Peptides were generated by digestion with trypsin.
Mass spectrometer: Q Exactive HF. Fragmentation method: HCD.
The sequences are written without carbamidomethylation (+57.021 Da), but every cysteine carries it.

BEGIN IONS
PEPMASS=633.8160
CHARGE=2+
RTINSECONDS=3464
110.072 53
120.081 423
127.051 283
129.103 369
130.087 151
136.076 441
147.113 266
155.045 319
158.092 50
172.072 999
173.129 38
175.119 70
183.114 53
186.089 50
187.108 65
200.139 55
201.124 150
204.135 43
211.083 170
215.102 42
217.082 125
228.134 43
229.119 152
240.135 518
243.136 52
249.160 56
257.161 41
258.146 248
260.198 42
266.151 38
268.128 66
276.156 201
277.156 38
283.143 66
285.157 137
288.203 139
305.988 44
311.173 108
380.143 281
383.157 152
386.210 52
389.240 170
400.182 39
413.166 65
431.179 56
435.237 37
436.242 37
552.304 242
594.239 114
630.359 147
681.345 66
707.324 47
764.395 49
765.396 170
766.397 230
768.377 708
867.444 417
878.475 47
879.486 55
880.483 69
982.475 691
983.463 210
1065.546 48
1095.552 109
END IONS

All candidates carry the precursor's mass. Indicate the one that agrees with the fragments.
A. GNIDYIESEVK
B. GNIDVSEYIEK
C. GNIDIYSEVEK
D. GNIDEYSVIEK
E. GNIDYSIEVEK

Pick B, GNIDVSEYIEK.

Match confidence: very strong, 99%
Labelled peaks: 129.103 = y1-H2O; 130.087 = y1-NH3; 136.076 = imm(Y); 147.113 = y1; 155.045 = b2-NH3; 172.072 = b2; 187.108 = VS internal; 200.139 = NI-CO internal; 201.124 = ID-CO internal; 215.102 = DV internal; 217.082 = SE internal; 228.134 = NI internal; 229.119 = ID internal; 243.136 = IE internal; 249.160 = YI-CO internal; 257.161 = a3; 258.146 = y2-H2O; 268.128 = b3-NH3; 276.156 = y2; 277.156 = YI internal; 285.157 = b3; 380.143 = SEY internal; 383.157 = b4-NH3; 389.240 = y3; 400.182 = b4; 431.179 = DVSE internal; 552.304 = y4; 681.345 = y5; 768.377 = y6; 867.444 = y7; 982.475 = y8; 1095.552 = y9